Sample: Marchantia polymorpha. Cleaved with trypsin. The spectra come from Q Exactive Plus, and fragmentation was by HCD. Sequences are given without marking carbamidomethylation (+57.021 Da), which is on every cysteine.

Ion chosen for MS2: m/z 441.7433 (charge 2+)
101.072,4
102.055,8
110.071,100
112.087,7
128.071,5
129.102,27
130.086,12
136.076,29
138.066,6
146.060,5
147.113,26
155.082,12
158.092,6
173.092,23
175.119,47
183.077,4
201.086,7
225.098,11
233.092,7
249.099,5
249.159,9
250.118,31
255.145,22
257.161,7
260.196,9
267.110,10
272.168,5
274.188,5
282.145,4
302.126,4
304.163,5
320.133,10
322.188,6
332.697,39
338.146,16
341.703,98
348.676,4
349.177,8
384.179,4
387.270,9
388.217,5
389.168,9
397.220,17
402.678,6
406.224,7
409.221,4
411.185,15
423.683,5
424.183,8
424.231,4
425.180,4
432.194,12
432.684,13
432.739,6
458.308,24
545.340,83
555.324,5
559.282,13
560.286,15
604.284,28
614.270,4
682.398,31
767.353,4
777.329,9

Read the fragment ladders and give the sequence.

The precursor sits at m/z 441.7433 with charge 2+, so the neutral mass is 881.472 Da.

y series, read from the C-terminus, beginning at water plus a proton (19.018):
y1 175.119: +156.101 = R
y2 274.188: +99.069 = V
y3 387.270: +113.082 = L/I
y4 458.308: +71.038 = A
y5 545.340: +87.032 = S
y6 682.398: +137.058 = H
Delta mass, final y ion to intact peptide (MH+): 200.08 = a gap consistent with A + E

Start at 1.007 (a proton) and follow the b series from the N-terminus:
b2 201.086: +200.079 = a gap consistent with A + E
b3 338.146: +137.060 = H
b4 425.180: +87.034 = S

Together the steps give {200.079}HSALVR, with each open stretch written as its mass. Each L may be isoleucine.

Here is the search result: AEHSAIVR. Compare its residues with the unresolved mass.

200.079 = AE (calculated 200.080)
Whole peptide: calculated 881.472 Da, measured 881.472.

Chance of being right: 0.99
Marked peaks: y_1 175.119, y_2 274.188, y_3 387.270, y_4 458.308, y_5 545.340, y_6 682.398, y_6²⁺ 341.703, y_7²⁺ 406.224, b_2 201.086, b_3 338.146, b_4 425.180, y_1-NH3 158.092, y_2-NH3 257.161, y_6-H2O²⁺ 332.697, y_7-H2O²⁺ 397.220, b_2-H2O 183.077, b_3-H2O 320.133, a_2 173.092, p-H2O²⁺ 432.739, internal HS 225.098, internal EH-H2O 249.099, internal EH 267.110, internal HSAI 409.221, imm(E) 102.055, imm(H) 110.071, imm(R-NH3) 112.087